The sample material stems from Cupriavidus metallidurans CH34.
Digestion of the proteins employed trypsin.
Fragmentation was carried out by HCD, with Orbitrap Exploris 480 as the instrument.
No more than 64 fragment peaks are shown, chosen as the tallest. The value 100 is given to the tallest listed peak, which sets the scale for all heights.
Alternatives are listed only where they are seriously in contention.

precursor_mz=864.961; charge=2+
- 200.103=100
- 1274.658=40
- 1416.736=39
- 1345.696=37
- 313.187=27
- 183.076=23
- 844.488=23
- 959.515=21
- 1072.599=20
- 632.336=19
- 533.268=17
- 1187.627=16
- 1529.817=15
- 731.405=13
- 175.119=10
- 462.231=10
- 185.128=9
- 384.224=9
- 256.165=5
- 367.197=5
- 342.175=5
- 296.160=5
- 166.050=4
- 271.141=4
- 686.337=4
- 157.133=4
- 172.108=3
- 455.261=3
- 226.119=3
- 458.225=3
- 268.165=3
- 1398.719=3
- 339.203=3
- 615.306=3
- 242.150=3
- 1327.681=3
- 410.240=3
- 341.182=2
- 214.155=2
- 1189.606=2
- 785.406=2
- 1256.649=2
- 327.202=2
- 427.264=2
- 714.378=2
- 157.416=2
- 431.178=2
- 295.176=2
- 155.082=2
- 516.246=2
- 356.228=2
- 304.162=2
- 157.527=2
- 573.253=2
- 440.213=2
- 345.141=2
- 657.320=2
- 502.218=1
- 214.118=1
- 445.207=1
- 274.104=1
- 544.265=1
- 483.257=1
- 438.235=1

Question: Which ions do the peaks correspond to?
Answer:
y1: 175.119
y2: 304.162
y4: 462.231
y5: 533.268
y6: 632.336
y7: 731.405
y8: 844.488
y9: 959.515
y10: 1072.599
y11: 1187.627
y12: 1274.658
y13: 1345.696
y14: 1416.736
y15: 1529.817
b2: 200.103
b3: 313.187
b4: 384.224
b5: 455.261
b7: 657.320
y4-NH3: 445.207
y5-NH3: 516.246
y6-NH3: 615.306
y7-NH3: 714.378
y12-H2O: 1256.649
y13-H2O: 1327.681
y14-H2O: 1398.719
b2-NH3: 183.076
b3-H2O: 295.176
b3-NH3: 296.160
b4-NH3: 367.197
b5-NH3: 438.235
a2: 172.108
a4: 356.228
a5: 427.264
internal IA-CO: 157.133
internal IA: 185.128
internal QI-CO: 214.155
internal QI: 242.150
internal IAA: 256.165
internal ASD: 274.104
internal VVAG: 327.202
internal AASD: 345.141
internal SDLD: 431.178

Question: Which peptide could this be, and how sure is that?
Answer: AQIAASDLDLVVAGTER
Match probability: 99%